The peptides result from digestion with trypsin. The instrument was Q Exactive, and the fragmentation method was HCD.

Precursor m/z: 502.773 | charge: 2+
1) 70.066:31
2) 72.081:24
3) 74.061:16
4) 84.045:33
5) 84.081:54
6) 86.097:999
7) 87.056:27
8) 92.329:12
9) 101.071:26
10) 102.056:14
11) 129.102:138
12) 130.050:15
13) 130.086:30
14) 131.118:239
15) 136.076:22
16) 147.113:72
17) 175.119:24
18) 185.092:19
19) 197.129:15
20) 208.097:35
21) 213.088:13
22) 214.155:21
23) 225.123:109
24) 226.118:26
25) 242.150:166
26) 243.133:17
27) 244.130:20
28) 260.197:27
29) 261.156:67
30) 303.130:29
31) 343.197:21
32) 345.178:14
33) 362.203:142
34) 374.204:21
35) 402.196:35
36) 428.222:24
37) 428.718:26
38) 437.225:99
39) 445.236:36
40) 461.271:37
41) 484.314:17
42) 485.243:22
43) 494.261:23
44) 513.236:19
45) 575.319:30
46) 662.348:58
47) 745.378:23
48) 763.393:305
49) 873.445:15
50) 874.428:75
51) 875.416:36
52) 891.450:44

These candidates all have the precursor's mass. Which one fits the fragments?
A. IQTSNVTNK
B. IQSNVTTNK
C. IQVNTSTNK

Option: A; peptide: IQTSNVTNK.

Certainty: very high
Matched peaks: {"86.10": "L/I immonium", "763.39": "y7", "242.15": "b2", "362.20": "y3", "129.10": "y1-H2O", "225.12": "b2-NH3", "437.23": "y8-H2O++", "874.43": "y8-NH3", "147.11": "y1", "261.16": "y2", "662.35": "y6", "84.08": "K-NH3 immonium", "891.45": "y8", "461.27": "y4", "402.20": "internal TSNV", "84.05": "Q-NH3 immonium", "130.09": "y1-NH3", "575.32": "y5", "303.13": "internal TSN", "87.06": "N immonium", "101.07": "Q immonium", "72.08": "V immonium", "494.26": "p-NH3++", "745.38": "y7-H2O", "214.16": "a2", "343.20": "b3", "244.13": "y2-NH3", "74.06": "T immonium", "873.45": "y8-H2O", "345.18": "y3-NH3"}